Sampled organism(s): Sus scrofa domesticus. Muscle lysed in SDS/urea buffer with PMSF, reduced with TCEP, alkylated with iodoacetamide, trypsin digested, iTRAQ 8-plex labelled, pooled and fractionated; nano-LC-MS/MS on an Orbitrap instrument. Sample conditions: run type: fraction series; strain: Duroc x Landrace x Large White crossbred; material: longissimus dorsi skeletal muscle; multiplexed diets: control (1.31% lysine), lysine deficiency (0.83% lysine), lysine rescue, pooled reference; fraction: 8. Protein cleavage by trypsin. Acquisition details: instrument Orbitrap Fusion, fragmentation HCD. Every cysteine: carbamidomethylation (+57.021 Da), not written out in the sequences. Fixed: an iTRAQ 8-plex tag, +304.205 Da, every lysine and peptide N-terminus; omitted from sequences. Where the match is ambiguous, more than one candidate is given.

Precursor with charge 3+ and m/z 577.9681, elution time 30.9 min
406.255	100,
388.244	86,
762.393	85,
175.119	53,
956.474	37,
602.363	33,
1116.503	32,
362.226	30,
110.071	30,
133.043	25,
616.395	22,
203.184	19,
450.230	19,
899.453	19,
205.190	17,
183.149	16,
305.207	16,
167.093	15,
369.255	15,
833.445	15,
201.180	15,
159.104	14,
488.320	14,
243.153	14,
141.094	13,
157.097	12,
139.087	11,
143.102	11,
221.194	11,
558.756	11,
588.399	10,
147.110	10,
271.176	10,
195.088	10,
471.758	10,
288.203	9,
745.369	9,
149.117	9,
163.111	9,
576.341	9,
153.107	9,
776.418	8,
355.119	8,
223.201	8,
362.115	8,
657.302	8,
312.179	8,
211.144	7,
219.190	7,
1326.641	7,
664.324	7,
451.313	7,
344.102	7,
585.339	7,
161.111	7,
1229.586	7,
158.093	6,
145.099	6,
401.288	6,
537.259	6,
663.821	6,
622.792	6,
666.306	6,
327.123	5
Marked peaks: y6+ = 762.393; y1+ = 175.119; y8+ = 956.474; y5+ = 602.363; y9+ = 1116.503; imm H = 110.071; imm C(cam) = 133.043; b3+ = 616.395; y7++ = 450.230; y7+ = 899.453; internal PL-CO = 183.149; internal GH-CO = 167.093; b5+ = 833.445; y4+ = 488.320; y9++ = 558.756; a3+ = 588.399; y2-NH3+ = 271.176; internal GH = 195.088; y2+ = 288.203; y6-NH3+ = 745.369; internal CGH = 355.119; internal CNS = 362.115; b9-H2O++ = 657.302; internal PL = 211.144; y11+ = 1326.641; y11++ iso1 = 664.324; internal CNS-H2O = 344.102; y5-NH3+ = 585.339; y10+ = 1229.586; y1-NH3+ = 158.093; y3+ = 401.288; y11++ = 663.821; b8++ = 622.792; b9++ = 666.306
Best match: TPLCGHCNSIIR - high
PTMs: only the fixed ones
Intensity explained: 53%
Stretches of unproven order: none